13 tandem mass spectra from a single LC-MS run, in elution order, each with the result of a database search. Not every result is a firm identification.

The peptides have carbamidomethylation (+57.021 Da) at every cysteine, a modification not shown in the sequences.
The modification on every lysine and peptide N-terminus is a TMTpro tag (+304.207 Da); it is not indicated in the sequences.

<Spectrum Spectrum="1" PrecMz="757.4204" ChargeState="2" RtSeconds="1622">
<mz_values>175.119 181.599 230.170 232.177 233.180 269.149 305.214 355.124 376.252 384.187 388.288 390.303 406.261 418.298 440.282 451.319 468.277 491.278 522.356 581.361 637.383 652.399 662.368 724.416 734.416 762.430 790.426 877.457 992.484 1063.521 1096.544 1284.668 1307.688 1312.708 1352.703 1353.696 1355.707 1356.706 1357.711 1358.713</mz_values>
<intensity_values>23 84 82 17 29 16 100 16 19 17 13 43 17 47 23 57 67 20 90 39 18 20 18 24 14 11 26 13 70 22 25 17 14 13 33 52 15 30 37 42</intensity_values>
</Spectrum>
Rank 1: IS[Formyl]EQSDAK, probability 0.90
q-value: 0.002; Protein match: ATP synthase F(1) complex subunit alpha, mitochondrial (Atp5f1a, Q03265); Neutral mass: 1512.826 Da; Order not shown by the fragments: S2-E3
Assigned peaks:
305.214,whole tag
390.303,a1
418.298,b1
451.319,y1
522.356,y2
637.383,y3
662.368,b3
724.416,y4
762.430,a4
790.426,b4
877.457,b5
992.484,b6
1063.521,b7
1096.544,y7

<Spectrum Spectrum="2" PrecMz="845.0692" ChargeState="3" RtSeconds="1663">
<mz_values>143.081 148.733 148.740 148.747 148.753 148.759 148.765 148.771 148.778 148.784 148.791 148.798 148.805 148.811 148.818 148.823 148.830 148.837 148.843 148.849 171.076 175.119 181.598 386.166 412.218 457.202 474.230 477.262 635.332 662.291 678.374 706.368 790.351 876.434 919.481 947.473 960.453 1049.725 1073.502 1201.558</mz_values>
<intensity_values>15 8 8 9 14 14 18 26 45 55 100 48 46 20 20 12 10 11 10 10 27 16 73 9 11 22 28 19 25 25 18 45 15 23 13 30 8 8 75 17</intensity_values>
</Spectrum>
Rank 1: GDTGAP[Oxidation]GAP[Oxidation]GSQGAP[Oxidation]GLQGMP[Oxidation]GER, probability 0.75 / something unlisted, probability 0.25
Neutral mass: 2532.186 Da
Assigned peaks:
175.119,y1
386.166,internal P[Oxidation]GSQ
412.218,internal P[Oxidation]GLQ
457.202,y4-NH3
474.230,y4
477.262,b2
635.332,b4
662.291,y6
678.374,a5
706.368,b5
790.351,y7
876.434,b7
919.481,a8
947.473,b8
960.453,y9
1073.502,y10
1201.558,y12

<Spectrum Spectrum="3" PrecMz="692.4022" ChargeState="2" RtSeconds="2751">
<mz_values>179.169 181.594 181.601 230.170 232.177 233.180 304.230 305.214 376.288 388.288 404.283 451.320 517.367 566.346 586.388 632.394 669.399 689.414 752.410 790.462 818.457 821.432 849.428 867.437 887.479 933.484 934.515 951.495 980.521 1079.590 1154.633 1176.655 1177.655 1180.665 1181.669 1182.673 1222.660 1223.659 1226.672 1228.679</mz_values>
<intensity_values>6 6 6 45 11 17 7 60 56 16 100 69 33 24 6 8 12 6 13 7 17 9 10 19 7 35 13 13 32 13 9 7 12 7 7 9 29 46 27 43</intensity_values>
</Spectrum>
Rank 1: VLS[Formyl]GEDK, probability 0.90
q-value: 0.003; Neutral mass: 1382.790 Da; Order not shown by the fragments: none
Assigned peaks:
305.214,whole tag
376.288,a1
404.283,b1
451.320,y1
517.367,b2
566.346,y2
632.394,b3
689.414,b4
752.410,y4
790.462,a5
818.457,b5
849.428,y5-H2O
867.437,y5
933.484,b6
980.521,y6

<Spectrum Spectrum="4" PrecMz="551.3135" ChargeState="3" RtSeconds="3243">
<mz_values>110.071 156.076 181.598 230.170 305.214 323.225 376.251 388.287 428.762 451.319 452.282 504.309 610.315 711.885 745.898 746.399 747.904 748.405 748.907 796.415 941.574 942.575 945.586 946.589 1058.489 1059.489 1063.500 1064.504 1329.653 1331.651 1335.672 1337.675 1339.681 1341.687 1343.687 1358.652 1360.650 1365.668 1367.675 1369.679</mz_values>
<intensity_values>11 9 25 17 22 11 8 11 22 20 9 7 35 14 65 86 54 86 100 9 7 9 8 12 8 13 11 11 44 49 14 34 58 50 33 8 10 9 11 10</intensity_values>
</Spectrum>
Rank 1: no confident match
Neutral mass: 1650.919 Da

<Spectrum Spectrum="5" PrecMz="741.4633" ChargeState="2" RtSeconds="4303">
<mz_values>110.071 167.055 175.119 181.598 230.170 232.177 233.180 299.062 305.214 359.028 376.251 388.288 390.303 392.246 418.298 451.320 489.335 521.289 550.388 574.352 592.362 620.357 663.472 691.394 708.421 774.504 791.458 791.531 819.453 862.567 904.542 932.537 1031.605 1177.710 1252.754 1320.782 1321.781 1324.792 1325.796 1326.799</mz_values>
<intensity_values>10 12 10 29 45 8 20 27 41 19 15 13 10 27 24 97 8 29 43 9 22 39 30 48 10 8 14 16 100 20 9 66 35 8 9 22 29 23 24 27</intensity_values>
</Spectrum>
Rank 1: ST[Formyl]VAQLVK, probability 0.90
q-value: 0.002; Protein match: ATP synthase F(1) complex subunit alpha, mitochondrial (Atp5f1a, Q03265); Neutral mass: 1480.912 Da; Order not shown by the fragments: none
Assigned peaks:
305.214,whole tag
392.246,b1
451.320,y1
521.289,b2
550.388,y2
592.362,a3
620.357,b3
663.472,y3
691.394,b4
774.504,y4-NH3
791.458,a5
791.531,y4
819.453,b5
862.567,y5
904.542,a6
932.537,b6
1031.605,b7

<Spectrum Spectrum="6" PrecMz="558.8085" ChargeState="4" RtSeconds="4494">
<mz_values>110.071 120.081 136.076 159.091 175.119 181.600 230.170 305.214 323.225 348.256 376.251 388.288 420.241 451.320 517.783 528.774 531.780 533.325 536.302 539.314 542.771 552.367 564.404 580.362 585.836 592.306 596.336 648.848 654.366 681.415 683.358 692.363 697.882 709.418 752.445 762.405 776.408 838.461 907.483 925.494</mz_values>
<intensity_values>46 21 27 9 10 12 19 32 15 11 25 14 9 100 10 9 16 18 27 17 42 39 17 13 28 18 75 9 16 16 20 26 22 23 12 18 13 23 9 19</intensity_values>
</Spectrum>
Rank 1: unknown
Neutral mass: 2231.205 Da

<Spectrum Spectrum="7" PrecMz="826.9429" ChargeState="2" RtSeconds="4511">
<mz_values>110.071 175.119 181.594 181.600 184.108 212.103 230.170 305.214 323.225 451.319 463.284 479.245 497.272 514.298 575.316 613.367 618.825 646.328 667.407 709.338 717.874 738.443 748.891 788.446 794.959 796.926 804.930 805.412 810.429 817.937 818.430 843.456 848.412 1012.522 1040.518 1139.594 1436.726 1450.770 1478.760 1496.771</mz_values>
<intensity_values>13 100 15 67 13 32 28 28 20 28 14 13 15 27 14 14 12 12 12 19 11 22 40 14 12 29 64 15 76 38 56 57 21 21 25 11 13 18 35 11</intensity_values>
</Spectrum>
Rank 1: GTPLDTEVPLER + a sodium ion in place of a proton (+21.982 Da) (site open), probability 0.90
Neutral mass: 1651.871 Da
Assigned peaks:
175.119,y1
305.214,whole tag
463.284,b2
497.272,y4-NH3
514.298,y4
613.367,y5
646.328,y11²⁺
810.429,b5
817.937,prec-H2O²⁺
818.430,prec-NH3²⁺
843.456,y7
1012.522,a7
1040.518,b7
1139.594,b8
1450.770,a11
1478.760,b11

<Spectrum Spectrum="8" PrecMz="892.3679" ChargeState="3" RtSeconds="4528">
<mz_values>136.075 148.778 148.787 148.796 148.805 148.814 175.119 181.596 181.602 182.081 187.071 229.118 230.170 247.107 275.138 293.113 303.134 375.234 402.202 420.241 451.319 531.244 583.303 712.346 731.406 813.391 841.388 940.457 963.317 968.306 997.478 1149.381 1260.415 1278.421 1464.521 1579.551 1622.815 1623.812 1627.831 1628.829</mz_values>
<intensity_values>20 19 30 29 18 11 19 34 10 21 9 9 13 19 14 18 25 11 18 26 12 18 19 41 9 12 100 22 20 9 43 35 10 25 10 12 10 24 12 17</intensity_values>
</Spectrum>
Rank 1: DYEEVGVDSVEGEGEEEGEEY plus a sodium ion in place of a proton (+21.982 Da), site not determined, probability 0.90
Neutral mass: 2674.082 Da
Assigned peaks:
136.075,Y immonium
182.081,y1
187.071,internal EG
229.118,internal EV
293.113,y2-H2O
420.241,b1
583.303,b2
712.346,b3
813.391,a4
841.388,b4
940.457,b5
963.317,y8
997.478,b6
1149.381,y10
1260.415,y11-H2O
1278.421,y11
1464.521,y13
1579.551,y14

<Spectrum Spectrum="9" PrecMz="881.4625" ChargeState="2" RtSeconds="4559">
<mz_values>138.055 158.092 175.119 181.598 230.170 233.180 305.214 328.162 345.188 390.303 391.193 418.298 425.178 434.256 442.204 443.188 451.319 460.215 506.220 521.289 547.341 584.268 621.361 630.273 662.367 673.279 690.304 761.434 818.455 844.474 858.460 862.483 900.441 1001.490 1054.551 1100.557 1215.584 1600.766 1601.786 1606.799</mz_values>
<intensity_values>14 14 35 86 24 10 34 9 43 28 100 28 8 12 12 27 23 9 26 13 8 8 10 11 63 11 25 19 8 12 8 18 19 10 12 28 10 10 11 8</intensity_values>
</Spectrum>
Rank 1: IEDVTPIPSDS[Formyl]TR, probability 0.50 / IEDVTPIPSDST[Formyl]R, probability 0.40
The doubt is over which residue is modified.
Protein match: Small ribosomal subunit protein uS11 (Rps14, P62264); Neutral mass: 1760.910 Da
Assigned peaks for the first candidate:
158.092,y1-NH3
175.119,y1
305.214,whole tag
390.303,a1
391.193,y3
418.298,b1
506.220,y4
547.341,b2
662.367,b3
673.279,y6-NH3
690.304,y6
761.434,b4
844.474,b5-H2O
862.483,b5
900.441,y8
1001.490,y9
1100.557,y10
1215.584,y11

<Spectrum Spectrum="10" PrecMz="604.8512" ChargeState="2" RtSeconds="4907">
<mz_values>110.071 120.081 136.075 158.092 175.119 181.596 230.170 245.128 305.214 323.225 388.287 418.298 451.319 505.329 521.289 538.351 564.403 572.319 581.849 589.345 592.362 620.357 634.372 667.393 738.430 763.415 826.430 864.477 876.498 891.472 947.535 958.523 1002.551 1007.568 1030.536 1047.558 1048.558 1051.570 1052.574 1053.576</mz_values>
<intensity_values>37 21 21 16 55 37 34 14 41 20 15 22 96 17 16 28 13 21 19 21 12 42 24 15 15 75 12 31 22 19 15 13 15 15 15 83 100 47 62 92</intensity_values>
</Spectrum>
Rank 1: TS[Formyl]VPFLGR, probability 0.50 / T[Formyl]SVPFLGR, probability 0.40
The doubt is over which residue is modified.
Protein match: Sarcosine dehydrogenase, mitochondrial (Sardh, Q99LB7); Neutral mass: 1207.688 Da
Assigned peaks for the first candidate:
120.081,F immonium
158.092,y1-NH3
175.119,y1
305.214,whole tag
521.289,b2
572.319,y5-NH3
589.345,y5
592.362,a3
620.357,b3
864.477,b5

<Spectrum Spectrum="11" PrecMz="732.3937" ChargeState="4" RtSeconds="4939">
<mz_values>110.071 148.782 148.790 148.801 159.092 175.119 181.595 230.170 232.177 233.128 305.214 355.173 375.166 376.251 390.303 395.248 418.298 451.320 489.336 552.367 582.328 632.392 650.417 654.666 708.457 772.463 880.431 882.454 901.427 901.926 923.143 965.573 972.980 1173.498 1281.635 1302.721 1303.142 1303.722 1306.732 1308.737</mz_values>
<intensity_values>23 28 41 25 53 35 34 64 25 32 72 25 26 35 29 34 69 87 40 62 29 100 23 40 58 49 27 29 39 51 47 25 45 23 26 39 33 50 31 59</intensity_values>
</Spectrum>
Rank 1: IASGRPYNPS[Formyl]MSRPDAWGVTK, probability 0.20 / IASGRPYNPSMS[Formyl]RPDAWGVTK, probability 0.20 / something unlisted, probability 0.60
The doubt is over which residue is modified.
Neutral mass: 2925.546 Da
Assigned peaks for the first candidate:
159.092,W immonium
305.214,whole tag
375.166,internal PYN
390.303,a1
395.248,b5²⁺
418.298,b1
451.320,y1
489.336,b2
552.367,y2
582.328,b8²⁺
654.666,b15³⁺
708.457,y4
772.463,b5-NH3
882.454,y13²⁺
965.573,y6
972.980,b15-NH3²⁺

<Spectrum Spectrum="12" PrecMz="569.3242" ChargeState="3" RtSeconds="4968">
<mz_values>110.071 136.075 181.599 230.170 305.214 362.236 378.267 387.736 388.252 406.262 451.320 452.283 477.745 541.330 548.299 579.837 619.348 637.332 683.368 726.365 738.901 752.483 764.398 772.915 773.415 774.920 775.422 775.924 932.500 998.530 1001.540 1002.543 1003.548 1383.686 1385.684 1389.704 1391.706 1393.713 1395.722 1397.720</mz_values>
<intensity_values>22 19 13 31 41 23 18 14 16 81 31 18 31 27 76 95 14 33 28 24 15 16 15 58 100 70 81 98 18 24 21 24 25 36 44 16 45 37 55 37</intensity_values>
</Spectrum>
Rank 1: unidentified
Neutral mass: 1704.951 Da

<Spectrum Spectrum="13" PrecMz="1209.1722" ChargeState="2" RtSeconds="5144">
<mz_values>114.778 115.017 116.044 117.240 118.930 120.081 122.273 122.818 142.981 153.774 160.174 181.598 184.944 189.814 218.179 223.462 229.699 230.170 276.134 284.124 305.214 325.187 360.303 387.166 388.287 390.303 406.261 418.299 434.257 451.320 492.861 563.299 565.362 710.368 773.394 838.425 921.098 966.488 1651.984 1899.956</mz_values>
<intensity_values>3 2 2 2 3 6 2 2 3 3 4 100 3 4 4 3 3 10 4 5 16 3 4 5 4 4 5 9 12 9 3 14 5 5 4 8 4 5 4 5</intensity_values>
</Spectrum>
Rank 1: EEFQQFAGLLQAGIEK picked at isotope +1, probability 0.85 / something unlisted, probability 0.15
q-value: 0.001; Protein match: Quinone oxidoreductase (Cryz, P47199); Neutral mass: 2416.330 Da (M+1 peak); Order not shown by the fragments: F6-E15
Assigned peaks:
120.081,F immonium
276.134,internal FAG
305.214,whole tag
406.261,a1
434.257,b1
451.320,y1
563.299,b2
710.368,b3
838.425,b4
966.488,b5

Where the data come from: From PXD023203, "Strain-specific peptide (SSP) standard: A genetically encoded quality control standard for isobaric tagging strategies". The sample material stems from Mus musculus. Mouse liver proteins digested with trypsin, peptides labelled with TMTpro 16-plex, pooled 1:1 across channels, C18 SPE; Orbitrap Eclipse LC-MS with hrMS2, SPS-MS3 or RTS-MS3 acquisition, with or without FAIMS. Sample conditions: material: liver; mixed channels: liver from 8 mouse strains (129S1/SvImJ, A/J, C57BL/6J, CAST/EiJ, NOD/ShiLtJ, NZO/HlLtJ, PWK/PhJ, WSB/EiJ). The peptides come from proteins digested with trypsin. Fragmentation was carried out by HCD, with Orbitrap Eclipse as the instrument.